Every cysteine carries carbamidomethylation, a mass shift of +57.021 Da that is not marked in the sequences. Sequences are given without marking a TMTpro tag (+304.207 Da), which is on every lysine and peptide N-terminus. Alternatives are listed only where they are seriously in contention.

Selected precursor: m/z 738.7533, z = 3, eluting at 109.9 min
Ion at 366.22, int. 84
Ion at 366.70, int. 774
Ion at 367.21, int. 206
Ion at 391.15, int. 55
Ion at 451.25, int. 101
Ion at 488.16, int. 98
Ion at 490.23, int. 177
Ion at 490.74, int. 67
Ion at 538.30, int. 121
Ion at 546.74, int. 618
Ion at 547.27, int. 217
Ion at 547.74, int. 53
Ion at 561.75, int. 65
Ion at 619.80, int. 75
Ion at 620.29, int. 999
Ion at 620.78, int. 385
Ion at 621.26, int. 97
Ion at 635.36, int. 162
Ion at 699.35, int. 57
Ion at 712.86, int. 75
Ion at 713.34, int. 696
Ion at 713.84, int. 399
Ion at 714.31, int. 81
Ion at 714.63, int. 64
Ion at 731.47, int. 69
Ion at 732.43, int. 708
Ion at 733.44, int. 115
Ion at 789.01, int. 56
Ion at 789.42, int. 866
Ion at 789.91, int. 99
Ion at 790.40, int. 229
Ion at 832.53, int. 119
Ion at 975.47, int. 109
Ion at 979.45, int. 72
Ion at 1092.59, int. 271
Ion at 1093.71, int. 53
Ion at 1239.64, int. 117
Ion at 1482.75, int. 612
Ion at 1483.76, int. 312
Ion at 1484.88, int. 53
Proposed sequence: TPETVFIFWGPPSK [99%]
Molecular formula: C95[13C]14H162N18[15N]4O26
Monoisotopic mass: 2213.2382 Da
Mass error: -0.0 ppm
Matched intensity: 74%
Cleavages seen: 9 of 13
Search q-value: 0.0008
From protein: Alpha-N-acetylgalactosaminide alpha-2,6-sialyltransferase 6 (ST6GALNAC6, G7NEN1)
Observed mass: 2213.238 Da
What each peak is:
b8^2	620.29
y5	789.42
y4^2	366.70
y4	732.43
b9^2	713.34
b7^2	546.74
b10	1482.75
b10+i	1483.76
b7	1092.59
b6^2	490.23
y3	635.36
y2	538.30
b5	832.53
b8	1239.64
y6	975.47
y1	451.25
y6^2	488.16
b6	979.45
y7^2	561.75
b7+i	1093.71

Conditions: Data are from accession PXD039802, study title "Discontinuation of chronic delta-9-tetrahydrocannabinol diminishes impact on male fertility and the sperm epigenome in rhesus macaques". organism=Macaca mulatta. Seminal fluid proteins digested on S-Trap micro with trypsin, labelled with TMTpro 18-plex in two plexes with pooled references; 2D reversed-phase fractionation (20 fractions), 140-min LC, Orbitrap Fusion SPS-MS3. Recorded for this sample: run type: fraction series; material: seminal fluid; mixed conditions: pre-THC, moderate THC, heavy THC and post-discontinuation samples plus pooled reference. The protease used was trypsin. Instrument of acquisition: Orbitrap Fusion. Fragments were measured at unit resolution, so match them within 0.5 m/z.